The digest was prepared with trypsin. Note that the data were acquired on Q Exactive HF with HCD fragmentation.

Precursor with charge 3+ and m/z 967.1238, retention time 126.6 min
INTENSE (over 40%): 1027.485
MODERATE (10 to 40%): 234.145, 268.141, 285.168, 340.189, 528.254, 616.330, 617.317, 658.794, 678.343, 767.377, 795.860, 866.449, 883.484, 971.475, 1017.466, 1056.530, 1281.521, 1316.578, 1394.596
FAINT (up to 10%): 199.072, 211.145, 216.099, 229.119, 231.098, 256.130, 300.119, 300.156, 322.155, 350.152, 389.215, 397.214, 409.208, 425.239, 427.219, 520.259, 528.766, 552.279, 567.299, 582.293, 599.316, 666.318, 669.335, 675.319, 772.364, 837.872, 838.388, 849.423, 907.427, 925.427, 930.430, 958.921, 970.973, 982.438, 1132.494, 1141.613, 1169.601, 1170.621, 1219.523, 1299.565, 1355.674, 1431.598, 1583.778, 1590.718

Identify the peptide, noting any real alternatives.
  QRPGQGLEW(+3.99)IGEIDPSDSYTNYNQK, 90%

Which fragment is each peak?
  1316.58 y11
  678.34 b12^2
  1056.53 b9
  285.17 b2
  268.14 b2-NH3
  658.79 y11^2
  767.38 y6
  866.45 b8
  1017.47 y8
  528.77 b9^2
  1219.52 y10
  1431.60 y12
  300.12 internal-DPS
  849.42 b8-NH3
  666.32 y5
  1355.67 b12
  1141.61 a10
  389.22 y3
  669.34 b12-H2O^2
  1299.57 y11-NH3
  520.26 b9-NH3^2
  1132.49 y9
  1583.78 b14
  1169.60 b10
  582.29 internal-PGQGLE
  300.16 internal-GLE
  552.28 y4
  930.43 y7
  567.30 b5

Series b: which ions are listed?
b2, b5, b8, b9, b10, b12 and b14.